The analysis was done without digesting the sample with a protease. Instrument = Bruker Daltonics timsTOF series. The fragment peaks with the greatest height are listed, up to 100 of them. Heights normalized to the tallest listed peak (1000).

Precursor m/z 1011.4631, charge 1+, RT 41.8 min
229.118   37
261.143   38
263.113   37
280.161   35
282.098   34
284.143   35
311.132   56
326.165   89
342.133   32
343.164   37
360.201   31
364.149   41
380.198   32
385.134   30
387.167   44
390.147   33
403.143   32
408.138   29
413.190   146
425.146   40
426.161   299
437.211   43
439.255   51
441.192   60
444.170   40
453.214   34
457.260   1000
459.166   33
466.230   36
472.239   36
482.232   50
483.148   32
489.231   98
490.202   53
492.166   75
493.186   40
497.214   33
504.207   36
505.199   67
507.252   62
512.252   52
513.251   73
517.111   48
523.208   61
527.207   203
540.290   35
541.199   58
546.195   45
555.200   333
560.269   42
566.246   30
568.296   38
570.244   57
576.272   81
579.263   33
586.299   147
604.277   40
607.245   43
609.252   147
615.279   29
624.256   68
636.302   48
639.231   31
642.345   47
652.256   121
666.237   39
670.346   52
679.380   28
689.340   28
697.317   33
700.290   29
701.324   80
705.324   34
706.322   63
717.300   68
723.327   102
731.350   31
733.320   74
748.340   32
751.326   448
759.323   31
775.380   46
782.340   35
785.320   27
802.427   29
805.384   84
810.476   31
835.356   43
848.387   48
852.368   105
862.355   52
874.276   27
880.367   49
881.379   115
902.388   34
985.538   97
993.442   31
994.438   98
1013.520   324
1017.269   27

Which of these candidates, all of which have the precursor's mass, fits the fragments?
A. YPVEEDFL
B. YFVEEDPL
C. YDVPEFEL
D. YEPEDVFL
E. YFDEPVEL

Answer: E
Count of matched b and y ions: 6 for A, 4 for B, 5 for C, 3 for D and 12 for E.

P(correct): 0.99
Peak labels: 457.260 -> y4; 751.326 -> b6; 555.200 -> b4; 426.161 -> b3; 527.207 -> a4; 586.299 -> y5; 652.256 -> b5; 852.368 -> a7; 723.327 -> a6; 994.438 -> precursor-NH3; 326.165 -> int(EPV); 701.324 -> y6; 733.320 -> b6-H2O; 624.256 -> a5; 441.192 -> int(DEPV); 311.132 -> b2; 862.355 -> b7-H2O; 439.255 -> y4-H2O; 880.367 -> b7; 848.387 -> y7; 261.143 -> y2; 568.296 -> y5-H2O; 229.118 -> int(VE); 993.442 -> precursor-H2O; 360.201 -> y3